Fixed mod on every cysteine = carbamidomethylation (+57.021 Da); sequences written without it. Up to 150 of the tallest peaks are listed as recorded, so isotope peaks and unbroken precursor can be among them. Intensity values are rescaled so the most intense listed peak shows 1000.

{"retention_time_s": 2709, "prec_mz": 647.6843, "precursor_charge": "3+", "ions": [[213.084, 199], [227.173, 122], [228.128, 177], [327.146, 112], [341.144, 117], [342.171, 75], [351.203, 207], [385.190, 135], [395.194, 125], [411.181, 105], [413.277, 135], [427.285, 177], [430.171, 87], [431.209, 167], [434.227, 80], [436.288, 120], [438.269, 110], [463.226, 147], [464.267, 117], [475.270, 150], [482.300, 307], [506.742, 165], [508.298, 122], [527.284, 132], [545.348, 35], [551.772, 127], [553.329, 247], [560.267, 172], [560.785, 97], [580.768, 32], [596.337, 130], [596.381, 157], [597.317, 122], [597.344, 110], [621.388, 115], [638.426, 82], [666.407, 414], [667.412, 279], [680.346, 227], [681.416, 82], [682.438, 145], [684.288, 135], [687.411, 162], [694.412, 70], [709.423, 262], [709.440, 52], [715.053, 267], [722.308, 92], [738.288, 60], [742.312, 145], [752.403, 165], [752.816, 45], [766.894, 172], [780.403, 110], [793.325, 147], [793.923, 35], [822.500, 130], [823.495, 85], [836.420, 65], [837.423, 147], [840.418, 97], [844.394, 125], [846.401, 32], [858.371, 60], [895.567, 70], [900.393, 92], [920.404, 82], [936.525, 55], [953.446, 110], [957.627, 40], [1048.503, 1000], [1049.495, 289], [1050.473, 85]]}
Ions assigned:
y4+: 434.227
y8+: 836.420
y10+: 1048.503
y11++: 560.267
y15++: 752.403
b4+: 438.269
b6+: 596.337
b7+: 709.423
b8+: 822.500
APDG internal: 341.144
PLSAL internal: 482.300
First choice: NIPLSALIAPDGTMLSAEK (90%)
Modifications: none
Theoretical neutral mass: 1940.0289 Da
Error: +1.1 ppm
Explained intensity: 24%
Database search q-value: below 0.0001
Protein: 3-mercaptopyruvate sulfurtransferase (CCNA_01492, A0A0H3C879)
Protein's organism: Caulobacter vibrioides
Observed mass: 1940.031 Da
Order not shown by the fragments: N1-L4, S5-A6, P10-D11, G12-L15, S16-K19

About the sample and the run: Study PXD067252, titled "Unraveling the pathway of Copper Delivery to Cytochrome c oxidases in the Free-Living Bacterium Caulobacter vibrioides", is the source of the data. Derived from Caulobacter vibrioides NA1000. Conditions of this sample: strain: NA1000; material: whole cells. The digest was prepared with trypsin. Instrument | timsTOF Pro.